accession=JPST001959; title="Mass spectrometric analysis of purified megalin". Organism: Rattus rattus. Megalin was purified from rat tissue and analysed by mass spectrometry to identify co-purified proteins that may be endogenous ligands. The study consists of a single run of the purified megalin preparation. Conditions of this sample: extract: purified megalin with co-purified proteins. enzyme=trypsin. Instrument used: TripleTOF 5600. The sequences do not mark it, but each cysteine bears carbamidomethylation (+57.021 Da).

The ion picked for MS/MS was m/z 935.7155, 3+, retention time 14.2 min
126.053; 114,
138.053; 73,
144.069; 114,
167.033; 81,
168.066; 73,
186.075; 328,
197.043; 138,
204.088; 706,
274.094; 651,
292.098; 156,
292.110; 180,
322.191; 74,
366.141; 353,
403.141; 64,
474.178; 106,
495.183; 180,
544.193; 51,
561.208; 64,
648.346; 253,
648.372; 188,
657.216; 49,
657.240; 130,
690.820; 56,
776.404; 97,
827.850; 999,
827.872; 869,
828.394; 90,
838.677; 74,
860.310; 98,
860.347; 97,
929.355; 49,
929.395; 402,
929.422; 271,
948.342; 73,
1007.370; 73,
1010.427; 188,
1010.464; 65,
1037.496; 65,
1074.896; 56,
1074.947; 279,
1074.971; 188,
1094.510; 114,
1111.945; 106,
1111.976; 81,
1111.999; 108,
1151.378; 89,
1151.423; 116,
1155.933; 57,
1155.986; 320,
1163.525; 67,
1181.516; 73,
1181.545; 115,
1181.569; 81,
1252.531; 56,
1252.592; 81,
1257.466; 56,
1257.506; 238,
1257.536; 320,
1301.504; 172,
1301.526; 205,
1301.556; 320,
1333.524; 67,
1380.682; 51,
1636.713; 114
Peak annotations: HexNAc fragment 138.053, HexNAc-2H2O 168.066, HexNAc-H2O 186.075, HexNAc 204.088, NeuAc-H2O 274.094, NeuAc 292.098, y2 322.191, HexHexNAc 366.141, b3 403.141, b4 474.178, b5 561.208, y5 648.346, HexHexNAcNeuAc 657.240, y12^2 690.820, y6 776.404, Y0^2 827.850, Y1^2 929.395, b9 1007.370, y8 1037.496, y9 1094.510, y10-18 1163.525, y10 1181.545, y11 1252.592, b12 1333.524
Peptide matches:
1) NCQASGTCQPTQFR + O-linked sugar of composition HexNAc2Hex1NeuAc2 (+1150.402 Da) (site open) (0.90)
Measured neutral mass: 2804.125 Da